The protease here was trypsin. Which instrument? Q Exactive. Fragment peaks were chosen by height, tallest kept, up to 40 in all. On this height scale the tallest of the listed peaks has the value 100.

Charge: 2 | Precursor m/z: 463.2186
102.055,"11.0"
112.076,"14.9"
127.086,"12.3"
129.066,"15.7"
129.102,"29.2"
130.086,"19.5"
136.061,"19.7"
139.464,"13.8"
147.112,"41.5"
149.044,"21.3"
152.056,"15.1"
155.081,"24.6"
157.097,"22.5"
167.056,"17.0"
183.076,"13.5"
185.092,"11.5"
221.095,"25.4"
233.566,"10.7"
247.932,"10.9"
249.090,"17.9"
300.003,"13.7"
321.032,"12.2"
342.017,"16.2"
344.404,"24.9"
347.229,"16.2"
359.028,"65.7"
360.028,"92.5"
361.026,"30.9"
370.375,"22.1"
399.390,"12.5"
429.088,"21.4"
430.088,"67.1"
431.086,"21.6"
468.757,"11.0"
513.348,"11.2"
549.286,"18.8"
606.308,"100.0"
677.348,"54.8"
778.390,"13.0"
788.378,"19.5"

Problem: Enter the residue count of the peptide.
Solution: It contains 9 residues.

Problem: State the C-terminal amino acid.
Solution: Lysine [K].

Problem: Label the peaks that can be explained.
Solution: 147.11 -> y1+ +K, 347.23 -> y3+ +SL, 549.29 -> y5+ +SD, 606.31 -> y6+ +G, 677.35 -> y7+ +A, 778.39 -> y8+ +T, 249.09 -> b2+ +M(ox)T, 129.10 -> y1-H2O+, 130.09 -> y1-NH3+, 185.09 -> b2-CH4SO+, 221.10 -> a2+

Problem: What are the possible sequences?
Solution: M(ox)TAGSDSLK
P(correct): 0.99
Alternative assignments: -